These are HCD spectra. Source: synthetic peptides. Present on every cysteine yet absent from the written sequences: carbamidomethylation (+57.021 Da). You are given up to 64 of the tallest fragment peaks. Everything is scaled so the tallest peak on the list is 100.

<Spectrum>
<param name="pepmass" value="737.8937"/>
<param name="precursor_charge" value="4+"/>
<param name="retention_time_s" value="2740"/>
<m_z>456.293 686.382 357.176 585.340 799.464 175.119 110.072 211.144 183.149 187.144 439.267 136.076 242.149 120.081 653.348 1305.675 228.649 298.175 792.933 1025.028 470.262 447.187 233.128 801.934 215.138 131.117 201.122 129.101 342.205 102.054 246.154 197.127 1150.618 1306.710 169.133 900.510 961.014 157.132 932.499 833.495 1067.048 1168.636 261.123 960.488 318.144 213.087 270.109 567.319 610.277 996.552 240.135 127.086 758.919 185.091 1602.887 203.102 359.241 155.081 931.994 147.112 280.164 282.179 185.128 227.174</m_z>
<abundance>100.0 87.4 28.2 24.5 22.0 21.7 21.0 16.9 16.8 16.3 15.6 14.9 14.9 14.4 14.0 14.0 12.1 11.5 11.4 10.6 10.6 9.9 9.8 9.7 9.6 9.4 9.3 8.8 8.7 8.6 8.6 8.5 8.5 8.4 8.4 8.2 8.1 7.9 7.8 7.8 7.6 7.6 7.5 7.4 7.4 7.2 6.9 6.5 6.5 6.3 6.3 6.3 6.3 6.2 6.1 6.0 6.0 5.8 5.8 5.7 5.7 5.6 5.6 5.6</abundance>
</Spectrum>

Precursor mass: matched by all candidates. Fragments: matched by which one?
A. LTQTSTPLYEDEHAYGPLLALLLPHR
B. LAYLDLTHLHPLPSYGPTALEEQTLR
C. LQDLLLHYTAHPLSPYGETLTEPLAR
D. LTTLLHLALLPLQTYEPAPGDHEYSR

Option C. Count of matched b and y ions: 3 for A, 2 for B, 23 for C and 2 for D.

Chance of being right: 0.99
Labelled peaks: 102.054: imm E | 110.072: imm H | 136.076: imm Y | 157.132: int LA-CO | 175.119: y1 | 183.149: int PL-CO | 185.091: int SP | 185.128: int LA | 187.144: int TL-CO | 197.127: int TL-H2O | 201.122: int LS | 211.144: int PL | 215.138: int TL | 227.174: int LL | 228.649: y4++ | 233.128: int PY-CO | 242.149: b2 | 246.154: y2 | 261.123: int PY | 280.164: int PLS-H2O | 282.179: int PLA | 298.175: int PLS | 318.144: int PYG | 342.205: int DLL | 357.176: b3 | 359.241: y3 | 439.267: y4-NH3 | 447.187: int PYGE | 456.293: y4 | 470.262: b4 | 567.319: b15+++ | 585.340: y5 | 653.348: b11++ | 686.382: y6 | 792.933: b14-H2O++ | 799.464: y7 | 801.934: b14++ | 833.495: b7 | 900.510: y8 | 931.994: b16++ | 932.499: b16++ iso1 | 960.488: b17++ | 996.552: b8 | 1025.028: b18++ | 1067.048: b19-NH3++ | 1150.618: b10-H2O | 1168.636: b10 | 1305.675: b11 | 1602.887: b14